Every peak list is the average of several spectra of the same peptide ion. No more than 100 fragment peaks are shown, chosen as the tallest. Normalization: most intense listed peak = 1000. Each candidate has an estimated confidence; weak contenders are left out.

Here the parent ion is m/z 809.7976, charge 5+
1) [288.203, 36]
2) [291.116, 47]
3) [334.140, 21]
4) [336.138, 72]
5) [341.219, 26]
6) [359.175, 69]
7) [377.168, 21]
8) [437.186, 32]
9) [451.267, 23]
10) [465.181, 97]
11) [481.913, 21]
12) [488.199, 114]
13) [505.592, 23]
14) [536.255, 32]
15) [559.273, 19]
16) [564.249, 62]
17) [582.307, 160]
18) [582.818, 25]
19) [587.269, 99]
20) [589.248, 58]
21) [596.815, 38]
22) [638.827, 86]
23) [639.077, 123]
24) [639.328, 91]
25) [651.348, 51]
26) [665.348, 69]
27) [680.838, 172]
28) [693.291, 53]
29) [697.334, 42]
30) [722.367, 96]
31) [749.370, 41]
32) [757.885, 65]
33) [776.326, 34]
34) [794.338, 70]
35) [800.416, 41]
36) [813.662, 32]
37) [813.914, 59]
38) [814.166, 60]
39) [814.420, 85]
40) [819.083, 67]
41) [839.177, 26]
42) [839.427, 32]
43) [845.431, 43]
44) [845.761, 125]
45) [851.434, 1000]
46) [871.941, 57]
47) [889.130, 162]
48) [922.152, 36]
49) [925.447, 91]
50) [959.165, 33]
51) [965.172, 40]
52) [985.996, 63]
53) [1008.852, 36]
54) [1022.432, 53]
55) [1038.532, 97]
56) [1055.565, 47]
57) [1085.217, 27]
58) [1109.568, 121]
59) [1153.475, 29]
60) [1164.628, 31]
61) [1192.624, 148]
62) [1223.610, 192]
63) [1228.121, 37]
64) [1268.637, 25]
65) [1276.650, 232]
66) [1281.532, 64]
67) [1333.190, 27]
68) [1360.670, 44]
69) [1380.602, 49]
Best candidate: GFMEVETPMMQVIPGGASARPFITHHNALDLDMYLR (confidence 0.99)
Modifications: none
Intensity explained: 65%
Protein: Lysine--tRNA ligase, heat inducible (lysU, P0A8N5)
Location: 202-237
Identified fragments: 288.203 (y2) | 336.138 (b3) | 341.219 (internal-QVI) | 359.175 (internal-MQV) | 437.186 (a4) | 451.267 (y3) | 465.181 (b4) | 488.199 (internal-PMMQ) | 536.255 (a5) | 564.249 (b5) | 582.307 (y4) | 587.269 (internal-PMMQV) | 680.838 (y11^2) | 693.291 (b6) | 697.334 (y5) | 749.370 (y12^2) | 776.326 (b7-H2O) | 794.338 (b7) | 819.083 (y22^3) | 851.434 (y23^3) | 889.130 (y24^3) | 922.152 (y25^3) | 925.447 (y7) | 1022.432 (b9) | 1038.532 (y8) | 1109.568 (y9) | 1153.475 (b10) | 1223.610 (y10) | 1228.121 (y22^2) | 1276.650 (y23^2) | 1281.532 (b11) | 1333.190 (y24^2) | 1360.670 (y11) | 1380.602 (b12)

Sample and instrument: The biological material was derived from Escherichia coli. Acquired with HCD fragmentation.